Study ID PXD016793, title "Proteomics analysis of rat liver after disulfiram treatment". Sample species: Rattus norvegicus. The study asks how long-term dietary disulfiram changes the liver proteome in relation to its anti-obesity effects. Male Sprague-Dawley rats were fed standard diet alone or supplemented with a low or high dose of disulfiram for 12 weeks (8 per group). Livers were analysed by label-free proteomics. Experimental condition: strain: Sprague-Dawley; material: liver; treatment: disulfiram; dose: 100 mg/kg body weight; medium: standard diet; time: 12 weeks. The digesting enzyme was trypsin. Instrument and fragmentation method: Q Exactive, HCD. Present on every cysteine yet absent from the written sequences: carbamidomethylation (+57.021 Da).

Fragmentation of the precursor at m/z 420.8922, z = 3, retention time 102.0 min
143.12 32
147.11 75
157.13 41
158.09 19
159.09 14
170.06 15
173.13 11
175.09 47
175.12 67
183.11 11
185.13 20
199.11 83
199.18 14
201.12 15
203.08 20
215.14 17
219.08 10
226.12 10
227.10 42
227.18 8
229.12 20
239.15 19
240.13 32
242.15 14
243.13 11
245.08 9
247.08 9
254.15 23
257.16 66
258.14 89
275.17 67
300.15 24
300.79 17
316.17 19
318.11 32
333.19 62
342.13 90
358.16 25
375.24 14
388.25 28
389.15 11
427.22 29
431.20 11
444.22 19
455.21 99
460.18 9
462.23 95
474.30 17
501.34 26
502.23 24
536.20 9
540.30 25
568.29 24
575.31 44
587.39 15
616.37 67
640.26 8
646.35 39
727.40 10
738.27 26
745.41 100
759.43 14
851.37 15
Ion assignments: {"y1": 175.12, "y3": 333.19, "y4": 462.23, "y5": 575.31, "y6": 646.35, "y7": 759.43, "b2": 185.13, "b3": 300.15, "b4": 431.20, "b5": 502.23, "y1-NH3": 158.09, "y4-H2O": 444.22, "a2": 157.13, "internal MAL": 316.17, "internal ADM": 318.11, "internal ADMA": 389.15}
First choice: LADMALALESAR - 99%
PTMs: none | Elemental formula: C53H93N15O18S | Calculated monoisotopic mass: 1259.6544 Da | Precursor error: +0.3 ppm | Explained intensity: 27% | Protein: Short-chain specific acyl-CoA dehydrogenase, mitochondrial (Acads, P15651) | Residues: 314-325 | Protein's organism: Rattus norvegicus | Neutral mass: 1259.655 Da | Order not fixed by the main ion series: L1-A2, S10-A11